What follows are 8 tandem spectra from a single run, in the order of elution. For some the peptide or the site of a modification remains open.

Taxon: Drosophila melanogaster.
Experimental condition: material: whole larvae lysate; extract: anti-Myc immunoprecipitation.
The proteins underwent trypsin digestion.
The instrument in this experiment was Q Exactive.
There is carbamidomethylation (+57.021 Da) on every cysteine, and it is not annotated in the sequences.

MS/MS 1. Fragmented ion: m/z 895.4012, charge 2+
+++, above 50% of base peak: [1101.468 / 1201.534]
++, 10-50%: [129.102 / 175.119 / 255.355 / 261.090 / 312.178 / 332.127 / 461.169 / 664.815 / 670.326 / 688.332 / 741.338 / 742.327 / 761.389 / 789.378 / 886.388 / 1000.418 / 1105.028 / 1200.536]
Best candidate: MEAEKVTGSDGGNSNHR via the M+1 peak - 0.99
Interpreted peaks:
175.119  y1
261.090  b2
312.178  y2
332.127  b3
461.169  b4
664.815  y13²⁺
670.326  b6-H2O
688.332  b6
741.338  y7
761.389  a7
789.378  b7
886.388  precursor-NH3²⁺
1000.418  y10
1101.468  y11
1200.536  y12
1201.534  y12 13C

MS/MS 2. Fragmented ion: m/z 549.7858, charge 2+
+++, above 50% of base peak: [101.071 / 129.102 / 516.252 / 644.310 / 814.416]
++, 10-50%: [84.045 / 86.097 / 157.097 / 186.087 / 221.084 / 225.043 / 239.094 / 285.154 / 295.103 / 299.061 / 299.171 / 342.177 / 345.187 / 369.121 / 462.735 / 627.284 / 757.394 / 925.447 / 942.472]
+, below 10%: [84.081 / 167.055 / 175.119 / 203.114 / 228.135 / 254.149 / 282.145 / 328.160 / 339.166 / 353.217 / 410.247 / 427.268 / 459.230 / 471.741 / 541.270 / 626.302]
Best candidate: GVQGLQGNP[Oxidation]GR - 0.75
Interpreted peaks:
84.045  imm Q-NH3
86.097  imm L/I
101.071  imm Q
129.102  a2
157.097  b2
175.119  y1
186.087  QG internal
228.135  VQ internal
285.154  b3
299.171  QGL internal
328.160  y3-NH3
342.177  b4
345.187  y3
459.230  y4
471.741  y9²⁺
516.252  y5
541.270  precursor-NH3²⁺
627.284  y6-NH3
644.310  y6
757.394  y7
814.416  y8
925.447  y9-NH3
942.472  y9

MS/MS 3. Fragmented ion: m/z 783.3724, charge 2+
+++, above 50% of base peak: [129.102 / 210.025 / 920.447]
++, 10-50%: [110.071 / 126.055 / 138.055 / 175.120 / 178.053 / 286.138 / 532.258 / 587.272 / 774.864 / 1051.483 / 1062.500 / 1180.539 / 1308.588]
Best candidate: KQQEMPYEQVER via the M+1 peak - 0.90
Interpreted peaks:
175.120  y1
920.447  y7
1051.483  y8
1180.539  y9
1308.588  y10

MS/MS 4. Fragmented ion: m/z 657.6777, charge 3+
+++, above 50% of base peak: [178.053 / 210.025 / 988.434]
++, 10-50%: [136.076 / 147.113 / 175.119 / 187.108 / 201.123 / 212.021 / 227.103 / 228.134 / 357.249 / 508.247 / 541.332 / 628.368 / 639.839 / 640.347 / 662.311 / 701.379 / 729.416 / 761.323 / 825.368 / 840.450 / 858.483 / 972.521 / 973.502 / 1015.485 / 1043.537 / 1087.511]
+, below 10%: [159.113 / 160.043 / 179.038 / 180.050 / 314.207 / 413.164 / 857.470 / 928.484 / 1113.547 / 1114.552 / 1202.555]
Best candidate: KKESDLPEADQTSPSPIK via the M+1 peak - 0.90
Interpreted peaks:
147.113  y1
228.134  b4-H2O²⁺
357.249  y3
413.164  PEAD internal
541.332  y5
628.368  y6
701.379  b6
729.416  y7
840.450  y8-NH3
857.470  y8
1043.537  y10
1113.547  b10
1114.552  b10 13C

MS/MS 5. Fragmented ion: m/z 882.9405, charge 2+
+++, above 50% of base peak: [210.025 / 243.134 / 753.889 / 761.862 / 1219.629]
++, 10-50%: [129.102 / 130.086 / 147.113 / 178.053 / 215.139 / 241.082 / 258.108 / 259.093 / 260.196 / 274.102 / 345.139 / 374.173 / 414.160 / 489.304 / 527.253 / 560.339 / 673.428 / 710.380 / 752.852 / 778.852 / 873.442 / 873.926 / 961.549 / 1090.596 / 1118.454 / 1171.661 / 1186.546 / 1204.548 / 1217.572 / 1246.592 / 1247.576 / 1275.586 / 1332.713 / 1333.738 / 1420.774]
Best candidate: AGESSLEECKLATQLK via the M+1 peak - 0.90
Interpreted peaks:
129.102  y1-H2O
130.086  y1-NH3
147.113  y1
215.139  LE-CO internal
241.082  EE-H2O internal
243.134  LE internal
258.108  b3
259.093  EE internal
260.196  y2
274.102  GES internal
345.139  b4
414.160  b5-H2O
489.304  y4
527.253  b6-H2O
560.339  y5
673.428  y6
710.380  y12²⁺
752.852  b14²⁺
753.889  y13²⁺
873.442  precursor-H2O²⁺
873.926  precursor-NH3²⁺
961.549  y8
1090.596  y9
1186.546  b11-H2O
1204.548  b11
1219.629  y10
1275.586  b12
1332.713  y11

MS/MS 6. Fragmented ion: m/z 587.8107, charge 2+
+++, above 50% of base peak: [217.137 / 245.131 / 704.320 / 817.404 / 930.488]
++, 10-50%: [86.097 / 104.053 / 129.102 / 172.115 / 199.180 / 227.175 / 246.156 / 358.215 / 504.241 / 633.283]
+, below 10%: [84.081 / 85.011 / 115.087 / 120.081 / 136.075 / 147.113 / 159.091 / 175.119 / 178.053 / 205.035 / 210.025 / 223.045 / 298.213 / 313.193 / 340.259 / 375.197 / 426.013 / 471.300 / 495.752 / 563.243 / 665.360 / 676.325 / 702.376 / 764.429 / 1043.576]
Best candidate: MILLAEEEAR - 0.99
Interpreted peaks:
86.097  imm L/I
104.053  imm M
175.119  y1
199.180  IL-CO internal
217.137  a2
227.175  IL internal
245.131  b2
246.156  y2
298.213  LLA internal
340.259  ILL internal
358.215  b3
375.197  y3
471.300  b4
504.241  y4
633.283  y5
704.320  y6
817.404  y7
930.488  y8
1043.576  y9

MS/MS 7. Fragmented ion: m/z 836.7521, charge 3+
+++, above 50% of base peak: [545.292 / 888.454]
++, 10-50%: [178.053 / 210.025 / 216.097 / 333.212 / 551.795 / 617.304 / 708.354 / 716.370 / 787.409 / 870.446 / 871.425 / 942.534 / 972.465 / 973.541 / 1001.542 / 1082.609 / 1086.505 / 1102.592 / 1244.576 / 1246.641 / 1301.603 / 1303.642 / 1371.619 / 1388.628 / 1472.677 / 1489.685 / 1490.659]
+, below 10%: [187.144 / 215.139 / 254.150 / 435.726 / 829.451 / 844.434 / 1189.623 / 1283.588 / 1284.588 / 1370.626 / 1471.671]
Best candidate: RLEWVATISDGGSYTYYPDSVK via the M+1 peak - 0.60
Interpreted peaks:
333.212  y3
545.292  y5
708.354  y6
871.425  y7
972.465  y8

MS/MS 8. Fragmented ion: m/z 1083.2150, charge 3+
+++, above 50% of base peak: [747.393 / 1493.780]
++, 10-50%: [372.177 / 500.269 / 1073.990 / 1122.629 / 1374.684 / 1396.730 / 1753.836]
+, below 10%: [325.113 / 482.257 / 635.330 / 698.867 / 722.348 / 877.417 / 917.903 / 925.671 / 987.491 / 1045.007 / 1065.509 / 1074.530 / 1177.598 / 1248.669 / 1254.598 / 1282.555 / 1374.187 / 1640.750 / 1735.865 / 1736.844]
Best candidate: EEKIYETPETEYKIPPPSKPLDDLSEAK via the M+1 peak - 0.60
Interpreted peaks:
482.257  b4-H2O
500.269  b4
698.867  y13²⁺
747.393  y14²⁺
877.417  b14²⁺
987.491  y9
1177.598  y21²⁺
1374.187  y24²⁺
1374.684  y24²⁺ 13C
1396.730  y13
1493.780  y14
1640.750  b13
1735.865  b14-H2O
1736.844  b14-NH3
1753.836  b14